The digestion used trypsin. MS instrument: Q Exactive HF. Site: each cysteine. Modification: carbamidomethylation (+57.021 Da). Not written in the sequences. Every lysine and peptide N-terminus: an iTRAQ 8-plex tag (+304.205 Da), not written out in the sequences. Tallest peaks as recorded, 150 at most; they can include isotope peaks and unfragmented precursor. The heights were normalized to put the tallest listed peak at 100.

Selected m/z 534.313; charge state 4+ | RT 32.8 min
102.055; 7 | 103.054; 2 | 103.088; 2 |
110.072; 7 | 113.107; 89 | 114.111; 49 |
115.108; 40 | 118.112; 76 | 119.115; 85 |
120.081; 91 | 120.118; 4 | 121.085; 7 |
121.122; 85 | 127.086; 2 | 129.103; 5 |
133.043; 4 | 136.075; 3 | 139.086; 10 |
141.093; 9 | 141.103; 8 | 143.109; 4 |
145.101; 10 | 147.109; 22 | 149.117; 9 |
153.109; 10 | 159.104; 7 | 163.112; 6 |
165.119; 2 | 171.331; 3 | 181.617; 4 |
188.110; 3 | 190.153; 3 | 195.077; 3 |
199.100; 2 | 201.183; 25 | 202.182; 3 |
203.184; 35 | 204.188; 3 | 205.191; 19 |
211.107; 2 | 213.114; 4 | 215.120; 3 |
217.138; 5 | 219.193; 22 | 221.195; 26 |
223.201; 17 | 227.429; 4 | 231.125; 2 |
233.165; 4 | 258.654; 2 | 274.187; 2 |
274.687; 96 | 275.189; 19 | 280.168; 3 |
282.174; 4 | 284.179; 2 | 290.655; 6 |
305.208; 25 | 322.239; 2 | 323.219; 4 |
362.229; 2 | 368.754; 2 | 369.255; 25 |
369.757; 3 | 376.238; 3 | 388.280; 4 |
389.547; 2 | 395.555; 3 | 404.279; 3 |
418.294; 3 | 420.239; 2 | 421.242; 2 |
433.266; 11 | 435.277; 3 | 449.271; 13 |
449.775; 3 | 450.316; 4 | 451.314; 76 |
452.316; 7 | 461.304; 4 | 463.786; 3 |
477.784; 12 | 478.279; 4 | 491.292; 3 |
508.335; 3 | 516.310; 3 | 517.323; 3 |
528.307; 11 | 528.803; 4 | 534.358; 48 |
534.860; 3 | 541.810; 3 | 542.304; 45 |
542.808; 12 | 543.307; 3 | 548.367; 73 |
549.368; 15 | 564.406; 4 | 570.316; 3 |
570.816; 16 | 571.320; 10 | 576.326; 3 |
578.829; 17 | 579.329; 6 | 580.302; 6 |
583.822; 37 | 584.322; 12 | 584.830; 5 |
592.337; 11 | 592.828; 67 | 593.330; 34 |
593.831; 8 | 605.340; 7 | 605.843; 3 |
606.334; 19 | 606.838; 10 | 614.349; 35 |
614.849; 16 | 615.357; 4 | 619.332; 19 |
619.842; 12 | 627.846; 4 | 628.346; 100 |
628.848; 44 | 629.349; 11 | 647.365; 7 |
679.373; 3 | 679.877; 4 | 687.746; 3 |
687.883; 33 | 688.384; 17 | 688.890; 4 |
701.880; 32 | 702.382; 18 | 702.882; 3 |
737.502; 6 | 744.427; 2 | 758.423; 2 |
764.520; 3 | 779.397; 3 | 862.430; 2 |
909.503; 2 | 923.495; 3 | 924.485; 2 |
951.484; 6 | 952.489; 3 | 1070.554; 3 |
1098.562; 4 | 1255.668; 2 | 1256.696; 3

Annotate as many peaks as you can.
451.314 -> y1, 548.367 -> y2, 274.687 -> y2++, 737.502 -> b1, 369.255 -> b1++, 449.271 -> b2++, 477.784 -> b3++, 542.304 -> b4++, 592.828 -> b5++, 1255.668 -> b6, 628.346 -> b6++, 701.880 -> b7++, 758.423 -> b8++, 517.323 -> y7-H2O++, 583.822 -> b5-H2O++, 619.332 -> b6-H2O++, 102.055 -> imm E, 133.043 -> imm C(cam), 305.208 -> intact tag, 113.107 -> tag reporter, 114.111 -> tag reporter, 115.108 -> tag reporter, 118.112 -> tag reporter, 119.115 -> tag reporter, 120.118 -> tag reporter, 121.122 -> tag reporter, 275.189 -> y2++ M+1, 369.757 -> b1++ M+1, 449.775 -> b2++ M+1, 452.316 -> y1 M+1, 542.808 -> b4++ M+1, 543.307 -> b4++ M+2, 549.368 -> y2 M+1, 584.322 -> b5-H2O++ M+1, 593.330 -> b5++ M+1, 593.831 -> b5++ M+2, 628.848 -> b6++ M+1, 629.349 -> b6++ M+2, 702.382 -> b7++ M+1, 702.882 -> b7++ M+2

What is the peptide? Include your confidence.
KCGETAFIAPK - very strong, 99%